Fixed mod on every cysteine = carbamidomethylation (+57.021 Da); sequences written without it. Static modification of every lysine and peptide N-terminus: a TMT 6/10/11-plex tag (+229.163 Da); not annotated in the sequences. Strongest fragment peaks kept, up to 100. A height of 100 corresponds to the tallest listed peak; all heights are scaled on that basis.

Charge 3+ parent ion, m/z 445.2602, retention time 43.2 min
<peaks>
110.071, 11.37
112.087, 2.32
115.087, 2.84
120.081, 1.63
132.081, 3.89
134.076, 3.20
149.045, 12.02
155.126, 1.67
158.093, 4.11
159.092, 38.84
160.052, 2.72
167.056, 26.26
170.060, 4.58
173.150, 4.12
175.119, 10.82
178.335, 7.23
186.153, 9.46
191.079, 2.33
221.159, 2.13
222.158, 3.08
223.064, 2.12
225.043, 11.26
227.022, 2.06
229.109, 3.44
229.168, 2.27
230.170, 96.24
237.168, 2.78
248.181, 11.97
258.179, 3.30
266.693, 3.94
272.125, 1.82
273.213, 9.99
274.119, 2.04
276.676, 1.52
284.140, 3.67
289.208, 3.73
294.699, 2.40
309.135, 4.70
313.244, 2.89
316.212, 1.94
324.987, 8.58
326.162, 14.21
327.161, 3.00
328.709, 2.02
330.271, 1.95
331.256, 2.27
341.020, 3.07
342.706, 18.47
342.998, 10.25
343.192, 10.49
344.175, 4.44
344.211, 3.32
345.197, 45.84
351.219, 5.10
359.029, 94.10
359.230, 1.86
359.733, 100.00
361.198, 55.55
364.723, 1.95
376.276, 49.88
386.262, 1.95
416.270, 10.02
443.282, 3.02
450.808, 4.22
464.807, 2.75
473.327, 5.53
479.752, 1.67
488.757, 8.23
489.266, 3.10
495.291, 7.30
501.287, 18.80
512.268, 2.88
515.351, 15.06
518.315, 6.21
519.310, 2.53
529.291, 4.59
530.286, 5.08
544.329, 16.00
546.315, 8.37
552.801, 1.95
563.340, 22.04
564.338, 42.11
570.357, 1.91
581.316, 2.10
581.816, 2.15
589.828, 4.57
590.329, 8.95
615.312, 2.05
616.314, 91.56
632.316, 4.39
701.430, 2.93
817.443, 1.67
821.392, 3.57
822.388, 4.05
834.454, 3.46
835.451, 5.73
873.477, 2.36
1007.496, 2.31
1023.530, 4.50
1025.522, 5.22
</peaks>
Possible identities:
- DVGDWRK [98%]
Modified residues: only the fixed ones
Bond coverage: 5 of 6
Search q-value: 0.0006
Protein's organism: Homo sapiens
Precursor neutral mass: 1332.759 Da
Marked peaks:
- imm(R-NH3), 112.087
- imm(W), 159.092
- whole tag, 230.170
- y2-NH3²⁺, 258.179
- y2²⁺, 266.693
- int. VGD, 272.125
- b1, 345.197
- y3-NH3²⁺, 351.219
- y3²⁺, 359.733
- y1, 376.276
- a2, 416.270
- b6²⁺, 479.752
- y6²⁺, 495.291
- b3, 501.287
- y2-NH3, 515.351
- b4, 616.314
- y3-NH3, 701.430
- y5-NH3, 873.477

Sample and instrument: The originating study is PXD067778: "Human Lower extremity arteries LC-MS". The analysed material came from Homo sapiens. Recorded for this sample: material: lower extremity artery. The digest was prepared with trypsin. Recorded with HCD fragmentation (instrument: TripleTOF 5600).